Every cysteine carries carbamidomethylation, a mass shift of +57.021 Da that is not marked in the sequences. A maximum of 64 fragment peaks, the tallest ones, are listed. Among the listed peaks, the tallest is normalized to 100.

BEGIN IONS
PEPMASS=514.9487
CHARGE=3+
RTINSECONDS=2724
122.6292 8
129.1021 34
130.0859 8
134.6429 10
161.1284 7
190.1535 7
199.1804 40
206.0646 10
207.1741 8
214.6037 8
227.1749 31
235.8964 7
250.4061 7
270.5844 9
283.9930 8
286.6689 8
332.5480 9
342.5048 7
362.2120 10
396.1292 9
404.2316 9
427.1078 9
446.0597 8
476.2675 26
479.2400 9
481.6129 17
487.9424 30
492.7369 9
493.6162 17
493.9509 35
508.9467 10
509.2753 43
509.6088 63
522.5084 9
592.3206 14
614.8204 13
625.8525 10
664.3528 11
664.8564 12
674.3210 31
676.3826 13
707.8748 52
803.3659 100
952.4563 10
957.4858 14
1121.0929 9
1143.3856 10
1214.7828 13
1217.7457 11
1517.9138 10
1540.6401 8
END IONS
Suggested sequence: KSVTAVHK[+100.0160]ANIM[+15.9949]K
Conf.: 98%
Could also be: none close
Modified residues: succinylation on K8 and oxidation on M12; Formula: C66H115N19O21S; Error: +0.5 ppm; Intensity explained: 38%; Backbone bonds with an ion: 6 of 12; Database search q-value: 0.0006; Taxon: Saccharomyces cerevisiae; Neutral mass: 1541.824 Da
Annotated peaks: 509.6088 (p-NH3^3 13C); 707.8748 (y12^2); 509.2753 (p-NH3^3); 129.1021 (y1-H2O); 476.2675 (b8^2); 493.6162 (p-CH4SO^3); 592.3206 (y5); 957.4858 (y7); 614.8204 (y10^2); 664.8564 (y11^2 13C); 664.3528 (y11^2); 508.9467 (p-H2O^3); 362.2120 (b7^2); 479.2400 (y7^2); 130.0859 (y1-NH3)

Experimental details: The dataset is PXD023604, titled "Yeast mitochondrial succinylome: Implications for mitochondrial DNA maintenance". Derived from Saccharomyces cerevisiae. Sample conditions: material: mitochondria (mitoplasts); genotype: wild type; extract: anti-succinyllysine enrichment. Proteins were proteolysed with trypsin. Instrument and fragmentation method: LTQ Orbitrap Elite, HCD.